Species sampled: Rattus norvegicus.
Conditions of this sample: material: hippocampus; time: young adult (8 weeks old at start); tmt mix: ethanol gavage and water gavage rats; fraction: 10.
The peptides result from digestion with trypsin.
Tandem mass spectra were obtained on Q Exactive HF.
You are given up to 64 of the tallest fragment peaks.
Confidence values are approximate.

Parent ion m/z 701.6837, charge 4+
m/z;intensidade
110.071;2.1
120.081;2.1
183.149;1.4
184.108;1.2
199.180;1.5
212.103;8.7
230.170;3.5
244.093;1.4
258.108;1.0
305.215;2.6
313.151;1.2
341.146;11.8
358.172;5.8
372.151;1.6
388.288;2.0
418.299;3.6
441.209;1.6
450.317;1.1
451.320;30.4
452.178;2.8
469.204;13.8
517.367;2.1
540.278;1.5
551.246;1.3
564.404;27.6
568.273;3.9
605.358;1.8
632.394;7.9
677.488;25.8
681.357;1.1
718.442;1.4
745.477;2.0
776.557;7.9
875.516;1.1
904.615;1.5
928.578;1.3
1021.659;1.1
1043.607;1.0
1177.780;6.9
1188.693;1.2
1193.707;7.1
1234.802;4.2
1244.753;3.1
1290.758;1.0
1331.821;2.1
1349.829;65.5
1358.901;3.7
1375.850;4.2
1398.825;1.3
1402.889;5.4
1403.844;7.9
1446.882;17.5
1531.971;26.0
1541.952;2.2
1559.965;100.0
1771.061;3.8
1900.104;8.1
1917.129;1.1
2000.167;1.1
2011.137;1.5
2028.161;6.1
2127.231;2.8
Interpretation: (+304.21)-LVDIK(+304.21)GDPIPNEQVLIK(+304.21) (very high, 99%)
Modifications: a TMTpro tag on the N-terminus, a TMTpro tag on K5 and a TMTpro tag on K17
Theoretical neutral mass: 2802.7041 Da
Matched intensity: 88%
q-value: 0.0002
Neutral mass: 2802.706 Da
Residues whose order the peaks leave open: P10-N11
Ion assignments:
184.108: internal PN-CO
212.103: internal PN
244.093: internal NE
258.108: internal EQ
305.215: intact tag
341.146: internal PNE
372.151: internal NEQ
418.299: b1
451.320: y1
469.204: internal PNEQ
517.367: b2
564.404: y2
568.273: internal PNEQV
605.358: internal K(+304.21)GD
632.394: b3
677.488: y3
681.357: internal PNEQVL
718.442: internal DIK(+304.21)G
745.477: b4
776.557: y4
904.615: y5
1177.780: b5
1193.707: y16++
1234.802: b6
1244.753: y8
1331.821: b7-H2O
1349.829: b7
1446.882: b8
1531.971: a9
1541.952: b9-H2O
1559.965: b9
1771.061: b11
1900.104: b12
2000.167: a13
2011.137: b13-NH3
2028.161: b13
2127.231: b14